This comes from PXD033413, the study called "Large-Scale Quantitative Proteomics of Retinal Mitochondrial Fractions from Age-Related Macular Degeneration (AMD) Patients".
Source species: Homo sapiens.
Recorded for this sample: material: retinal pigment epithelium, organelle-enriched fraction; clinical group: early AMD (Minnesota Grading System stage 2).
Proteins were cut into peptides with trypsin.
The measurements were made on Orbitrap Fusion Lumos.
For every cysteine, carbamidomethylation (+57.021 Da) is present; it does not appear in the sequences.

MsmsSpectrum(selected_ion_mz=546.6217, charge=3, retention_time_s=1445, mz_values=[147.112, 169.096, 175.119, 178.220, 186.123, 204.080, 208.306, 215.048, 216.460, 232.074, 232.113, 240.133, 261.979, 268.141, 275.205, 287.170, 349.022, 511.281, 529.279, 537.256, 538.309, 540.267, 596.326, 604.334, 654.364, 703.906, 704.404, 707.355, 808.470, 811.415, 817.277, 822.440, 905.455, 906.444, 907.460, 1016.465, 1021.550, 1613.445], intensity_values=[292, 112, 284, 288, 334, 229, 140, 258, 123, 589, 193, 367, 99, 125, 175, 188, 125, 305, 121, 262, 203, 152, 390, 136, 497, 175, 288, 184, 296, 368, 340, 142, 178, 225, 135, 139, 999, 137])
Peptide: ACVTGKPISQGGIHGR (90%)
Theoretical neutral mass: 1636.8468 Da
Error: -2.1 ppm
Matched intensity: 46%
Assignments: y1 = 175.119 | int GK = 186.123 | a2 = 204.080 | b2 = 232.074 | int TGK = 287.170 | y10^2 = 511.281 | y6 = 596.326 | y13^2 = 654.364 | y7-17 = 707.355 | y8 = 811.415 | y10 = 1021.550